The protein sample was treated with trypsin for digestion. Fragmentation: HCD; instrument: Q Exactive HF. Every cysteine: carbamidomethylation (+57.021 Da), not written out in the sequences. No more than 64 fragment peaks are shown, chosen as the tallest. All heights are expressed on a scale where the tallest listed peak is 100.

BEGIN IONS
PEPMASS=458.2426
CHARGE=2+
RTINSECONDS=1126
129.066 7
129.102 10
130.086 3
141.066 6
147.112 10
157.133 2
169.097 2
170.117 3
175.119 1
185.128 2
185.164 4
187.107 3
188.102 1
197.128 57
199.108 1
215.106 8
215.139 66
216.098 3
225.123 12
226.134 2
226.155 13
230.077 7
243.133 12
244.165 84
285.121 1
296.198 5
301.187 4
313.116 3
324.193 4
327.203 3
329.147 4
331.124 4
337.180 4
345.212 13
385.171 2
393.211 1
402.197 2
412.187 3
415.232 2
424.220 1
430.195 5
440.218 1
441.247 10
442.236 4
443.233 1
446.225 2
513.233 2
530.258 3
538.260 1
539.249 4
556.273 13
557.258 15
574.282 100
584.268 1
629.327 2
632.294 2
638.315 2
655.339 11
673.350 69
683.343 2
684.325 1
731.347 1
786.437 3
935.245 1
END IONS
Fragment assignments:
| m/z | ion |
|---|---|
| 147.112 | y1+ +K |
| 244.165 | y2+ +P |
| 345.212 | y3+ +T |
| 574.282 | y5+ +DN |
| 673.350 | y6+ +V |
| 337.180 | y6++ |
| 786.437 | y7+ +L |
| 243.133 | b2+ +EL |
| 129.102 | y1-H2O+ |
| 130.086 | y1-NH3+ |
| 226.155 | y2-H2O+ |
| 327.203 | y3-H2O+ |
| 441.247 | y4-H2O+ |
| 556.273 | y5-H2O+ |
| 557.258 | y5-NH3+ |
| 655.339 | y6-H2O+ |
| 225.123 | b2-H2O+ |
| 324.193 | b3-H2O+ |
| 215.139 | a2+ |
| 188.102 | int NT-CO |
| 199.108 | int TP |
| 216.098 | int NT |
| 230.077 | int DN |
| 313.116 | int DNT-H2O |
| 329.147 | int VDN |
| 331.124 | int DNT |
| 430.195 | int VDNT |
Best hit: ELVDNTPK (prob. 99%)
Formula: C39H66N10O15
Precursor error: -0.3 ppm
Intensity explained: 76%
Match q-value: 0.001
Measured neutral mass: 914.471 Da
Order taken from the database: D4-N5